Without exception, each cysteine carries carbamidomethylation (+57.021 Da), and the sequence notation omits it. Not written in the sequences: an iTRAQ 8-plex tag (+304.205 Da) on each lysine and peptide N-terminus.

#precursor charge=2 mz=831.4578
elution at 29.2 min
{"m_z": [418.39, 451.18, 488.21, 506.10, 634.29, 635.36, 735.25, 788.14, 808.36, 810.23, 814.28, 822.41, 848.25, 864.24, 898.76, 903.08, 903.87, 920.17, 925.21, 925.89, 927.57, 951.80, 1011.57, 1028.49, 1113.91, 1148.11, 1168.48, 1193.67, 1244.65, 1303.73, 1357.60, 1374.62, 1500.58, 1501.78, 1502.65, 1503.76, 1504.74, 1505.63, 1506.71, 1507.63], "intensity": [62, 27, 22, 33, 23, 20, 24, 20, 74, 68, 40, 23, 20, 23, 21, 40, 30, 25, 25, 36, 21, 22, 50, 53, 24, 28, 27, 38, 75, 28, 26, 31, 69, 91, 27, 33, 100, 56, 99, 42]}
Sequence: LSETLYYEALR (prob. 99%)
Mods: only the fixed ones
Backbone bonds with an ion: 8 of 10
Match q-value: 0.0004
Organism: Saccharomyces cerevisiae
Neutral mass: 1660.901 Da
Fragment matches: 488.21 -> y4+, 814.28 -> y6+, 927.57 -> y7+, 1028.49 -> y8+, 1244.65 -> y10+, 418.39 -> b1+, 634.29 -> b3+, 735.25 -> b4+, 1011.57 -> b6+, 1303.73 -> b8+, 1374.62 -> b9+, 822.41 -> precursor-H2O++

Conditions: The analysed material came from Saccharomyces cerevisiae. Proteolytic enzyme: trypsin. Fragmentation | CID. MS2 resolution: low (0.5 m/z tolerance).